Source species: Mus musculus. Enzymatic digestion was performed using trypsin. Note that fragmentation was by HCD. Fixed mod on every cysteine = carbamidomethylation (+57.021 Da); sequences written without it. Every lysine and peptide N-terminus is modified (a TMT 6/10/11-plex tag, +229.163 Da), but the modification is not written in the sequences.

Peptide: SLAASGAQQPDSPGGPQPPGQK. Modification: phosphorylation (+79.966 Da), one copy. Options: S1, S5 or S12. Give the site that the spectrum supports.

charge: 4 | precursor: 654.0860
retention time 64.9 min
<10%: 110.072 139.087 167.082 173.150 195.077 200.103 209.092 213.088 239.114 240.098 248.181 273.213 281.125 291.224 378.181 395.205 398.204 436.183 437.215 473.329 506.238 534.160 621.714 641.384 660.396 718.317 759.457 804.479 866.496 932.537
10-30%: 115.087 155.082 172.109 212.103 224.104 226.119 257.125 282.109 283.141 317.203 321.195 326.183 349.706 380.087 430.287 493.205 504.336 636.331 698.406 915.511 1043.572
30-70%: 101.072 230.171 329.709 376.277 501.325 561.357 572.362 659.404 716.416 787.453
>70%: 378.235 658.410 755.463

Ion(s) b(6) at 716.416, b(7) at 787.453 and b(8) at 915.511: match for S12, no match for S5. Ion evidence (b(3) at 501.325, b(4) at 572.362 and b(6) at 716.416) fits S12, not S1. Modified at S12: SLAASGAQQPDS[Phospho]PGGPQPPGQK.

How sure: confident
Annotation:
101.072 → imm(Q)
155.082 → internal PG
172.109 → internal AQ-CO
200.103 → internal AQ
212.103 → internal PGG
213.088 → internal PD
226.119 → internal QP
230.171 → tag ion
257.125 → internal QQ
283.141 → internal GPQ
317.203 → b(1)
321.195 → y(4)-NH3++
329.709 → y(4)++
376.277 → y(1)
378.235 → y(5)++
380.087 → internal PDS[Phospho]
430.287 → b(2)
437.215 → internal PGGPQ
473.329 → a(3)
501.325 → b(3)
504.336 → y(2)
534.160 → internal PDS[Phospho]PG
561.357 → y(3)
572.362 → b(4)
641.384 → b(5)-H2O
658.410 → y(4)
698.406 → b(6)-H2O
716.416 → b(6)
755.463 → y(5)
759.457 → a(7)
787.453 → b(7)
866.496 → y(6)-NH3
915.511 → b(8)
1043.572 → b(9)